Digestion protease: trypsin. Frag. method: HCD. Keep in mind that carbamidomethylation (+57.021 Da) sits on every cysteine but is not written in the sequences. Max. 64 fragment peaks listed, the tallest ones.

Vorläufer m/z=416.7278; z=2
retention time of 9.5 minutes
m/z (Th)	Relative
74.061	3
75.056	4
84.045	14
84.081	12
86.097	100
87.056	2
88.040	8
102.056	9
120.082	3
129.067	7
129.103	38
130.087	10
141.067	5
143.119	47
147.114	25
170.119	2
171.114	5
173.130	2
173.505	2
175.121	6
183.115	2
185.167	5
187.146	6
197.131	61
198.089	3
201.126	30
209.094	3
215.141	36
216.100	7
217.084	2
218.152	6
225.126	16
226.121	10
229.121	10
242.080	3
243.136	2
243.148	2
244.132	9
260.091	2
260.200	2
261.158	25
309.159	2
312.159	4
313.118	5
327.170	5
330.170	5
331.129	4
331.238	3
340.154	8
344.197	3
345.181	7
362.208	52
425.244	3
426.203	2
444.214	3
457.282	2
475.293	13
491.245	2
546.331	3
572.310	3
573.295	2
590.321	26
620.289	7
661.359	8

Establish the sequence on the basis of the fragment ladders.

The precursor has m/z 416.7278 and charge 2+, which gives a neutral mass of 831.441 Da.

y ladder (C-terminus first), start = water + proton (19.018):
y1 147.114: +128.096 = K
y2 261.158: +114.044 = N
y3 362.208: +101.050 = T
y4 475.293: +113.085 = L/I
y5 590.321: +115.028 = D
MH+ exceeds the last y ion by 242.13, corresponding to perhaps E + L/I, or K + N (order unknown)

So far the sequence reads {242.13}DLTNK, with masses in place of the unread parts. I and L are not distinguished.

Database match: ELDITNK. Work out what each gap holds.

The gap of 242.13 is EL, calculated 242.127.
The peptide's calculated mass is 831.434 Da.

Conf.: 99%
Peak labels:
- immonium T, 74.06
- immonium E-H2O, 84.05
- immonium K-NH3, 84.08
- immonium L/I, 86.10
- immonium N, 87.06
- immonium D, 88.04
- a1, 102.06
- y1-H2O, 129.10
- y1-NH3, 130.09
- y1, 147.11
- int(TN-H2O), 198.09
- int(LD-CO), 201.13
- a2, 215.14
- int(TN), 216.10
- b2-H2O, 225.13
- int(LD), 229.12
- b2, 243.14
- y2-H2O, 243.15
- y2-NH3, 244.13
- y2, 261.16
- a3, 330.17
- b3-H2O, 340.15
- y3-H2O, 344.20
- y3-NH3, 345.18
- y3, 362.21
- int(DITN), 444.21
- y4-H2O, 457.28
- y4, 475.29
- y5-H2O, 572.31
- y5-NH3, 573.30
- y5, 590.32